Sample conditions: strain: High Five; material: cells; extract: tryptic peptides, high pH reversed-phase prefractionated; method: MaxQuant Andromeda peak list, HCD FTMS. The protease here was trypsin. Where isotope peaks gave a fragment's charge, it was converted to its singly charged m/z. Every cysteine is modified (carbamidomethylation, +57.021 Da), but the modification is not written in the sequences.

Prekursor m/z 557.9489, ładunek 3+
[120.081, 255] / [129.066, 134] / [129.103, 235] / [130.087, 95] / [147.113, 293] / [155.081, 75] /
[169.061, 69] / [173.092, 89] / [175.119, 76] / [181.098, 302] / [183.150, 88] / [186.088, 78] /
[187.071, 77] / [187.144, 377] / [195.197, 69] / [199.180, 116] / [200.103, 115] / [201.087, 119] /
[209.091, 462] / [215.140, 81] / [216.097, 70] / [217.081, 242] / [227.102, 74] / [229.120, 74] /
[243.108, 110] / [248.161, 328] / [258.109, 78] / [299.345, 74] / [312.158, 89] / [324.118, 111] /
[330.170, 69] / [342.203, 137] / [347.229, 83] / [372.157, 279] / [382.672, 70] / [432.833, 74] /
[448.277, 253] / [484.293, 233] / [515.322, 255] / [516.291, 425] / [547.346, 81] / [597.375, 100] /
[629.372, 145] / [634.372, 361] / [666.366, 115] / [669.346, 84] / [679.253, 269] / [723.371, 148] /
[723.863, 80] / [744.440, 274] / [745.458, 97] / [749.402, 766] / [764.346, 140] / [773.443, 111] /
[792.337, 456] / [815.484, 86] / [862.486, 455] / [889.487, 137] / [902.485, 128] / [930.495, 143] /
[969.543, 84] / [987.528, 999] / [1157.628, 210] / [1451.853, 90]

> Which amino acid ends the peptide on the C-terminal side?
The residue is lysine (K).

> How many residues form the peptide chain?
The peptide has 15 residues.

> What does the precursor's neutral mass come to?
With 1.00728 as the proton mass, (m/z − 1.00728) × 3 = 1670.825 Da.

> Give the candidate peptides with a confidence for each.
- EPDAM[Oxidation]HLIDSVTVTK	0.99

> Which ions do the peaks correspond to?
129.103 = y(1)-H2O | 130.087 = y(1)-NH3 | 147.113 = y(1) | 209.091 = b(2)-H2O | 227.102 = b(2) | 248.161 = y(2) | 324.118 = b(3)-H2O | 342.203 = internal LID | 347.229 = y(3) | 448.277 = y(4) | 547.346 = y(5) | 634.372 = y(6) | 679.253 = b(6)-H2O | 723.371 = y(13)++ | 749.402 = y(7) | 792.337 = b(7)-H2O | 862.486 = y(8)

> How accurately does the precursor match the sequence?
Compared with the calculated m/z (557.9468), the error amounts to +3.8 ppm.

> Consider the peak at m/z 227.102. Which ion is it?
The ion b(2) gives the peak at m/z 227.102; it corresponds to the first 2 residues (EP), charge 1+.